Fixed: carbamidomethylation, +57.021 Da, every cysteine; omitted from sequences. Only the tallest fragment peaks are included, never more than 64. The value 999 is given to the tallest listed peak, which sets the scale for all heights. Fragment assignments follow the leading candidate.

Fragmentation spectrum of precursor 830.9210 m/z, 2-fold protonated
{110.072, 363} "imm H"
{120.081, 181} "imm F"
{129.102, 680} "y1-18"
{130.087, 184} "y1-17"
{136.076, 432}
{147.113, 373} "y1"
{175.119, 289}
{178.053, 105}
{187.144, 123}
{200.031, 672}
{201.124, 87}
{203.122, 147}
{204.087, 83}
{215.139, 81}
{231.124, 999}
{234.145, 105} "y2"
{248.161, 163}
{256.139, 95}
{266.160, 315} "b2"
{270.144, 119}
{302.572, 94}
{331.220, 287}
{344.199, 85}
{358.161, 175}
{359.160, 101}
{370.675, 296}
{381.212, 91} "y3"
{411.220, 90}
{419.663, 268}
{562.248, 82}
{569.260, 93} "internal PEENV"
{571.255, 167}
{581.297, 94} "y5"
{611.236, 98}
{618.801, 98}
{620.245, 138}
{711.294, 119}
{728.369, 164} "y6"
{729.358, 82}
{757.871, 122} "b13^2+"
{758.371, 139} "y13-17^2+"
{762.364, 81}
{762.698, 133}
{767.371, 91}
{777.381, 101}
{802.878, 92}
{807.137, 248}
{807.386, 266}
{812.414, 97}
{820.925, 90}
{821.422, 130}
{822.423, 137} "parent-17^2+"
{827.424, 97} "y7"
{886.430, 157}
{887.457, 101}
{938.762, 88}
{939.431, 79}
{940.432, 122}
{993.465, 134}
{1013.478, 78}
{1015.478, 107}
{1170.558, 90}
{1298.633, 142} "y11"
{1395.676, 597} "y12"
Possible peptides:
1. KHPEENVVFAEFSK (0.99)
PTMs: none
Formula: C76H113N19O23
Monoisotopic mass: 1659.8257 Da
Precursor mass error: +1.1 ppm
Source protein: HMG box domain-containing protein (GEV33_008829, A0A8J6HG03)
Location: 446-459
Protein's organism: Tenebrio molitor
Observed mass: 1659.827 Da
Residues the ladder does not order: K1-H2, E4-V7, A10-E11

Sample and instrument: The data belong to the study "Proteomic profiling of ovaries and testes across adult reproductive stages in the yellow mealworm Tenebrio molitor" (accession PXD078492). Species of origin: Tenebrio molitor. Sample details: material: ovary; time: 1 days post-eclosion. Peptides were generated by digestion with trypsin. Spectra were acquired by HCD fragmentation; the instrument was Q Exactive HF.